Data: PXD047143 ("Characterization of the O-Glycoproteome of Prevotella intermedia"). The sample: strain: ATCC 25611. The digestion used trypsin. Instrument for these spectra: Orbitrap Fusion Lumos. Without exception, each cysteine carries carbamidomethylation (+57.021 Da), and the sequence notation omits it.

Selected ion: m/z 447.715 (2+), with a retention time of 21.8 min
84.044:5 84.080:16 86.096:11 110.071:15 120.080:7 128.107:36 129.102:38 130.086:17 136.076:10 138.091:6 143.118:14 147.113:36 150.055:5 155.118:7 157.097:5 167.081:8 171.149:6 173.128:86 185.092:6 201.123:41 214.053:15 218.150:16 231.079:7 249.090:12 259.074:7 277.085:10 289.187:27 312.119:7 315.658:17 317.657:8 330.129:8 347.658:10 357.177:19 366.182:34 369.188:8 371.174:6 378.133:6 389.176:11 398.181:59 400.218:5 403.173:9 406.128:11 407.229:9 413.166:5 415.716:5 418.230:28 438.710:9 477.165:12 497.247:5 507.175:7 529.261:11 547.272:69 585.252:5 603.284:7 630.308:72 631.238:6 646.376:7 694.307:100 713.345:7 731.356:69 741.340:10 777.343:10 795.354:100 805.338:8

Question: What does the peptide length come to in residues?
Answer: A total of 8 residues.

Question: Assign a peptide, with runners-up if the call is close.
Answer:
1. VTM[Oxidation]EEAAK, probability 99%

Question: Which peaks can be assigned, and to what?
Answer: 84.044 = imm E-H2O, 84.080 = imm K-NH3, 129.102 = y1-H2O, 130.086 = y1-NH3, 147.113 = y1, 173.128 = a2, 201.123 = b2, 218.150 = y2, 231.079 = int TM[Oxidation]-H2O, 249.090 = int TM[Oxidation], 259.074 = int M[Oxidation]E-H2O, 277.085 = int M[Oxidation]E, 289.187 = y3, 312.119 = int EEA-H2O, 315.658 = y6-CH4SO++, 330.129 = int EEA, 347.658 = y6++, 366.182 = y7-CH4SO++, 378.133 = int TM[Oxidation]E, 389.176 = y7-H2O++, 398.181 = y7++, 400.218 = y4-H2O, 406.128 = int M[Oxidation]EE, 415.716 = prec-CH4SO++, 418.230 = y4, 438.710 = prec-H2O++, 477.165 = int M[Oxidation]EEA, 507.175 = int TM[Oxidation]EE, 529.261 = y5-H2O, 547.272 = y5, 630.308 = y6-CH4SO, 694.307 = y6, 731.356 = y7-CH4SO, 777.343 = y7-H2O, 795.354 = y7

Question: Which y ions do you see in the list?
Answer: y1, y2, y3, y4, y5, y6 and y7.